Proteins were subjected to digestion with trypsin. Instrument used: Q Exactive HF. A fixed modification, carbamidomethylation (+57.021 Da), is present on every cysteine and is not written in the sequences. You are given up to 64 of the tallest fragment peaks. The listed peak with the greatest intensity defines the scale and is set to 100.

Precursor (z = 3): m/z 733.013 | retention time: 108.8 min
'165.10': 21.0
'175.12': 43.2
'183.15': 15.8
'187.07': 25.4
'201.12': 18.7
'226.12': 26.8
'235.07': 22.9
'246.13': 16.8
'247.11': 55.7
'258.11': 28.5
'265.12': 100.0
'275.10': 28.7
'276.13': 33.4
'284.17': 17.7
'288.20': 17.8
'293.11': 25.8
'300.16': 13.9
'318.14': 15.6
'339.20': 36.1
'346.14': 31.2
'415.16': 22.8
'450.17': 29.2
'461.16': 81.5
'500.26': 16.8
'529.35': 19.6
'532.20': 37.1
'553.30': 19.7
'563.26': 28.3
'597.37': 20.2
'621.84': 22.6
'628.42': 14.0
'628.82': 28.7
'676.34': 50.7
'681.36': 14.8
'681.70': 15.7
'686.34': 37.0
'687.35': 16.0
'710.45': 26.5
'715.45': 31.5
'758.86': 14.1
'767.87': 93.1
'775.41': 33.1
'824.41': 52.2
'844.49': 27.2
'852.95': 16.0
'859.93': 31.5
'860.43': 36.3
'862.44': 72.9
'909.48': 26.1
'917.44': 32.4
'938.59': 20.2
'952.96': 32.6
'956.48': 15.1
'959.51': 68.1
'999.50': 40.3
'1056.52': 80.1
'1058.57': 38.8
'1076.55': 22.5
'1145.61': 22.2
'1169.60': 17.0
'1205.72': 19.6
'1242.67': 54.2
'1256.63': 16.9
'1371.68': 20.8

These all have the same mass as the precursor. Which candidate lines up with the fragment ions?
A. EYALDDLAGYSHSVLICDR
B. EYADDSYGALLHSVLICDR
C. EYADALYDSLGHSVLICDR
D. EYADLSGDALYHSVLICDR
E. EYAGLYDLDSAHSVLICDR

C, peptide EYADALYDSLGHSVLICDR. b and y ion matches: 11 for A, 12 for B, 20 for C, 12 for D and 11 for E.

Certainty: 99%
Assigned peaks:
- a2, 265.12
- y13^2, 767.87
- b4-H2O, 461.16
- y9, 1056.52
- y7, 862.44
- y14^2, 824.41
- y5, 676.34
- y1, 175.12
- y8, 999.50
- b5-H2O, 532.20
- y12^2, 686.34
- y15^2 M+1, 860.43
- y6, 775.41
- y17^2, 952.96
- y16^2, 917.44
- y15^2, 859.93
- b3-H2O, 346.14
- y3, 450.17
- b2-H2O, 275.10
- y11^2, 628.82
- internal ADA, 258.11
- y4, 563.26
- b2, 293.11
- internal AD, 187.07
- y12, 1371.68
- internal SL, 201.12
- y10, 1169.60
- y11, 1256.63
- y8^2, 500.26
- y13-H2O^2, 758.86
- internal DAL, 300.16
Likely also present: FQPIQVDQPSVDESVQILR (3+), giving b2 276.13, y2 288.20, y4 529.35, y5 628.42, y6 715.45, y7 844.49, b8 956.48, y8 959.51, y10 1145.61, y11 1242.67